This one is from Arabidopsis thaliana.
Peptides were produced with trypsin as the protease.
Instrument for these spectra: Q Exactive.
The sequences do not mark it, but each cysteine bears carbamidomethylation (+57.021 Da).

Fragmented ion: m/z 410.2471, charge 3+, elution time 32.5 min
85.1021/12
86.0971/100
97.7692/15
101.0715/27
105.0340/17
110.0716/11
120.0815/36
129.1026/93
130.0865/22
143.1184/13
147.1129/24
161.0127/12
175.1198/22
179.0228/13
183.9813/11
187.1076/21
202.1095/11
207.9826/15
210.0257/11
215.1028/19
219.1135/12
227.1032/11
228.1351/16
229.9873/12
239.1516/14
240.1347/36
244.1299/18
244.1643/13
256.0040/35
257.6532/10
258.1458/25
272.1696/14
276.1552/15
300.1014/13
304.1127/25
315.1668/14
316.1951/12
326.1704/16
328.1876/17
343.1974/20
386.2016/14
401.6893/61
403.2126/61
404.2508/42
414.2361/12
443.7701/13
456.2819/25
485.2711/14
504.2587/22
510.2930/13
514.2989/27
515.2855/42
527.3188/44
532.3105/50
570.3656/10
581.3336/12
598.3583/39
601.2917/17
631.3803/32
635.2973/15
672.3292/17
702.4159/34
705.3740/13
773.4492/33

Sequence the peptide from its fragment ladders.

A precursor at m/z 410.2471 with charge 3+ means a neutral mass of 1227.719 Da.

y ladder, read from the C-terminal end, beginning with water plus a proton (19.018):
y1 147.1129: +128.0951 = K
y2 276.1552: +129.0423 = E
y3 404.2508: +128.0956 = K
y4 532.3105: +128.0597 = Q
y5 631.3803: +99.0698 = V
y6 702.4159: +71.0356 = A
y7 773.4492: +71.0333 = A
The last y ion falls 455.28 short of MH+, which corresponds to a gap (residues unknown)

b series, reading in from the N-terminus, initial value a proton (1.007):
b2 244.1299: +243.1226 = maybe D + K, or R + S; order not shown
b3 343.1974: +99.0675 = V
b4 456.2819: +113.0845 = L/I
b5 527.3188: +71.0369 = A
b6 598.3583: +71.0395 = A

These steps get as far as <243.1226>VLAAVQKEK, leaving the gaps open. L is written for L/I.

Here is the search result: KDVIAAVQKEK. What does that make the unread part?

KD accounts for the 243.1226 gap (calc. 243.122).
Peptide mass: 1227.719 Da (calculated).

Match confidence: 99%
Fragment ions: 86.0971 = imm(L/I) | 101.0715 = imm(Q) | 129.1026 = y1-H2O | 130.0865 = y1-NH3 | 147.1129 = y1 | 187.1076 = int DV-CO | 215.1028 = int DV | 227.1032 = b2-NH3 | 228.1351 = int VQ | 244.1299 = b2 | 257.6532 = y4-H2O++ | 258.1458 = y2-H2O | 276.1552 = y2 | 316.1951 = y5++ | 326.1704 = b3-NH3 | 328.1876 = int DVI | 343.1974 = b3 | 386.2016 = int QKE | 404.2508 = y3 | 443.7701 = y8++ | 456.2819 = b4 | 485.2711 = int VQKE | 510.2930 = b5-NH3 | 514.2989 = y4-H2O | 515.2855 = y4-NH3 | 527.3188 = b5 | 532.3105 = y4 | 570.3656 = a6 | 581.3336 = b6-NH3 | 598.3583 = b6 | 631.3803 = y5 | 702.4159 = y6 | 773.4492 = y7